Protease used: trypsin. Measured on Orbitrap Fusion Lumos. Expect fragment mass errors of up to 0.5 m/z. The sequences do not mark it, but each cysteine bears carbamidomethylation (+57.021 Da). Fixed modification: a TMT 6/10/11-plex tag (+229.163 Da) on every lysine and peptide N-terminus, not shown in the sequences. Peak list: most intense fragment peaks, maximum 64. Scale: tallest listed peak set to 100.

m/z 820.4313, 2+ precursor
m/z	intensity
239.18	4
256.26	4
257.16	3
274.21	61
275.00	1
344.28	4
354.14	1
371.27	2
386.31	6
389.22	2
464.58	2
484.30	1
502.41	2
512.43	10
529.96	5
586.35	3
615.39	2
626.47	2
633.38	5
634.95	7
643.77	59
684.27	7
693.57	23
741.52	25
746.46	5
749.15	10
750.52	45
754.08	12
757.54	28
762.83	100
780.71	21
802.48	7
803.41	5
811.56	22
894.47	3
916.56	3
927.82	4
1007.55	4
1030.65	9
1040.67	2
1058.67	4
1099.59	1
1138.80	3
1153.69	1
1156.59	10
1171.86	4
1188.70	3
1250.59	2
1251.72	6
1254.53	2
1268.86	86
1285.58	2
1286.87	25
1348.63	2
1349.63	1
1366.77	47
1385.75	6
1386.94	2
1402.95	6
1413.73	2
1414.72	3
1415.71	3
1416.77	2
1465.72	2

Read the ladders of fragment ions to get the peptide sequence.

The neutral mass of the precursor (m/z 820.4313, 2+) is 1638.848 Da.

Starting from water plus a proton (19.018), the y series reads from the C-terminus:
y2 274.21: +255.19 = a mass that would fit R + V
y3 389.22: +115.01 = D
y4 502.41: +113.19 = L/I
y5 633.38: +130.97 = M
y6 746.46: +113.08 = L/I
y8 916.56: +170.10 = a mass that would fit A + V, or G + L/I
y9 1030.65: +114.09 = N
Interval from the last y ion to the full peptide (MH+): 609.21 = a stretch of undetermined residues

The b-ion series, read from the N-terminus, with a start of 1.007 (one proton):
b1 386.31: +385.30 = R with the terminal +229.16
b? 894.47: +508.16 = a stretch of undetermined residues
b? 1007.55: +113.08 = L/I
b? 1138.80: +131.25 = M
b? 1251.72: +112.92 = L/I
b? 1366.77: +115.05 = D
b? 1465.72: +98.95 = V
Whole peptide (MH+, less water) minus the last b ion: 156.12 = R

Joining the ladders at b 386.31 and y 1030.65: 223.90 = a mass that would fit H + S

Reading, N- to C-terminus: R(223.90 Da)N(170.10 Da)LMLDVR (unresolved stretches are given as masses). Any L could be I.

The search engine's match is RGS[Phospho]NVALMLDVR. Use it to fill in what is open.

- GS[Phospho]: calculated 224.020, observed 223.90
- VA: calculated 170.106, observed 170.10
Peptide mass: 1638.848 Da (calculated).

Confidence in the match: almost certain
Marked peaks: y2-H2O (256.26), y2 (274.21), y3-H2O (371.27), b1 (386.31), y3 (389.22), y4 (502.41), b3-H3PO4 (512.43), y5-H2O (615.39), b4-H3PO4 (626.47), y5 (633.38), b10-H3PO4²⁺ (634.95), y6 (746.46), parent-H2O²⁺ (811.56), b6 (894.47), y8 (916.56), b7 (1007.55), y9 (1030.65), b8-H3PO4 (1040.67), y10-H3PO4 (1099.59), b8 (1138.80), b9-H3PO4 (1153.69), y11-H3PO4 (1156.59), b9 (1251.72), b10-H3PO4 (1268.86), b10 (1366.77), b11 (1465.72)